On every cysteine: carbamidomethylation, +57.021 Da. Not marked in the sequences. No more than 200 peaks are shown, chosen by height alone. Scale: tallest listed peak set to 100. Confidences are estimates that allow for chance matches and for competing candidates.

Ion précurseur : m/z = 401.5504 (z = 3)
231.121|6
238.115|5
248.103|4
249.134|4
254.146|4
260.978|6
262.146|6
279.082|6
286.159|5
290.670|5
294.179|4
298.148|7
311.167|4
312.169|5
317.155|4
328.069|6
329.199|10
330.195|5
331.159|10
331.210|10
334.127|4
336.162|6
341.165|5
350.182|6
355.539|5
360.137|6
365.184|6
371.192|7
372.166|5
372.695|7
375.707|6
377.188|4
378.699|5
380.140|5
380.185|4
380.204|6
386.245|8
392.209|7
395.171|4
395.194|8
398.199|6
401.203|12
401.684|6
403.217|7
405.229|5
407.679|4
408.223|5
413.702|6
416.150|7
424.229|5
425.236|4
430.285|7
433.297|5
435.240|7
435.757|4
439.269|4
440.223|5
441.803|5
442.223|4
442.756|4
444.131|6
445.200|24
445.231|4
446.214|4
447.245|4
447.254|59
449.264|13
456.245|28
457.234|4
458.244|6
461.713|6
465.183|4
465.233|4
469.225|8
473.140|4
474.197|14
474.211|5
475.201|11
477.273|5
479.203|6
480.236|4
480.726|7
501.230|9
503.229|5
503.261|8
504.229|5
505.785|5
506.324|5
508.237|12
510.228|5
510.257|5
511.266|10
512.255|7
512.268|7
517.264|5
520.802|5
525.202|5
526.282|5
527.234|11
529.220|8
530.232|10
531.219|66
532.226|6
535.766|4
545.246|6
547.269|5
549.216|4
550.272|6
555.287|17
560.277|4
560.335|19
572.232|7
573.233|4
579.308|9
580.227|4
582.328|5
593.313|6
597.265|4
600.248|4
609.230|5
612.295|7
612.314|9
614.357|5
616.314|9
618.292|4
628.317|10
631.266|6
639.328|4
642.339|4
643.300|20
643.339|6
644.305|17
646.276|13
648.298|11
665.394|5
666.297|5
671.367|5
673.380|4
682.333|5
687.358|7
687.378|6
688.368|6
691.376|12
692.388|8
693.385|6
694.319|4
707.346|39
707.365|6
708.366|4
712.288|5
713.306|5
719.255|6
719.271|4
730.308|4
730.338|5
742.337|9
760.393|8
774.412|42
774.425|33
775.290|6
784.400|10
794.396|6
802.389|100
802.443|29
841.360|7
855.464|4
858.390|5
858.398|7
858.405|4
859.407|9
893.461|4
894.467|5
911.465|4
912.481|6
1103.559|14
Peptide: VKHM(ox)MISNVK
Confidence: 85%
Alternatives: VKHMM(ox)ISNVK (confidence 5%)
Chemical formula: C51H91N15O14S2
Share of listed intensity explained: 15%
Observed mass: 1201.629 Da
Residues whose order the peaks leave open: K2-M4, S7-K10
Annotated peaks, taking the likeliest candidate: 447.254 y4, 560.335 y5, 691.376 y6, 1103.559 y9, 512.255 b4, 643.300 b5, 378.699 b6++, 774.412 y7-CH4SO, 911.465 y8-CH4SO, 692.388 b6-CH4SO, 413.702 b7-NH3++, 893.461 b8-CH4SO, 644.305 b5 isotope, 894.467 b8-CH4SO isotope

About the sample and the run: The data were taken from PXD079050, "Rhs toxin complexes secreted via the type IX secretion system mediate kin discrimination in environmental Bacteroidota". The sample is from Chryseobacterium nematophagum. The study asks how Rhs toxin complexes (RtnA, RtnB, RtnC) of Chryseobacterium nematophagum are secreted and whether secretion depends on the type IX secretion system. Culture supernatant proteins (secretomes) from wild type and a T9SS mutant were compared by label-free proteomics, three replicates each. Sample conditions: material: culture supernatant (secreted proteins); time: overnight culture; extract: TCA precipitation. Digestion: trypsin. Recorded on timsTOF HT.